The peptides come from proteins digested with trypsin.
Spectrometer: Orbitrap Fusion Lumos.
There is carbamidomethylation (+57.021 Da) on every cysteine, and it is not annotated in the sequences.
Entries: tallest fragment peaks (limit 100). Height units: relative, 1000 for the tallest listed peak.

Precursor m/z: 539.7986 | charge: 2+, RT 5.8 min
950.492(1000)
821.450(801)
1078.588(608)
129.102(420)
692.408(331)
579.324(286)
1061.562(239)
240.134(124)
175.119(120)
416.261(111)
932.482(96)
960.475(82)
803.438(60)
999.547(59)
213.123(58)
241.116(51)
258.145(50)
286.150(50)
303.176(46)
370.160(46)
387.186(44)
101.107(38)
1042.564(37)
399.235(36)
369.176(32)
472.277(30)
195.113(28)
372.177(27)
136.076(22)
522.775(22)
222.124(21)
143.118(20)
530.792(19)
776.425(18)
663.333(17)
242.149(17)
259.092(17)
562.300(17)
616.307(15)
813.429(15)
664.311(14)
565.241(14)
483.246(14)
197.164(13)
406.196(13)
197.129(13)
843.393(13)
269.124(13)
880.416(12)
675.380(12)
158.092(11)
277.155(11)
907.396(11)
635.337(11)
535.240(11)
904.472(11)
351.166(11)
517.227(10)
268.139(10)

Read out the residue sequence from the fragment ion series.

Converting the precursor at m/z 539.7986 (2+) to neutral mass gives 1077.583 Da.

Start at 19.018 (water plus a proton) and follow the y series from the C-terminus:
y1 175.119: +156.101 = R
y2 303.176: +128.057 = Q
y3 416.261: +113.085 = L/I
y4 579.324: +163.063 = Y
y5 692.408: +113.084 = L/I
y6 821.450: +129.042 = E
y7 950.492: +129.042 = E
Last y -> MH+ (whole peptide): 128.10 = K

b series, reading in from the N-terminus, initial value a proton (1.007):
b2 258.145: +257.138 = a gap that fits E + K, or R + T (order open)
b3 387.186: +129.041 = E
b5 663.333: +276.147 = a gap that fits L/I + Y (order open)
b7 904.472: +241.139 = a gap that fits L/I + Q (order open)
From the last b ion up to MH+ less water: 156.11 = R

This spectrum was matched to KEELYLQR, which has a computed mass of 1077.582 Da. Telling L from I takes more than these masses.

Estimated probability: 99%
Peak labels:
y1: 175.119
y2: 303.176
y3: 416.261
y4: 579.324
y5: 692.408
y6: 821.450
y7: 950.492
b2: 258.145
b3: 387.186
b5: 663.333
b7: 904.472
y1-NH3: 158.092
y2-NH3: 286.150
y3-NH3: 399.235
y4-NH3: 562.300
y5-NH3: 675.380
y6-H2O: 803.438
y7-H2O: 932.482
b2-H2O: 240.134
b2-NH3: 241.116
b3-H2O: 369.176
b3-NH3: 370.160
b4-NH3: 483.246
a1: 101.107
a5: 635.337
parent-H2O²⁺: 530.792
parent: 1078.588
int(LQ): 242.149
int(EE): 259.092
int(LY): 277.155
int(EEL): 372.177
int(ELY): 406.196
int(EELY): 535.240
imm(Y): 136.076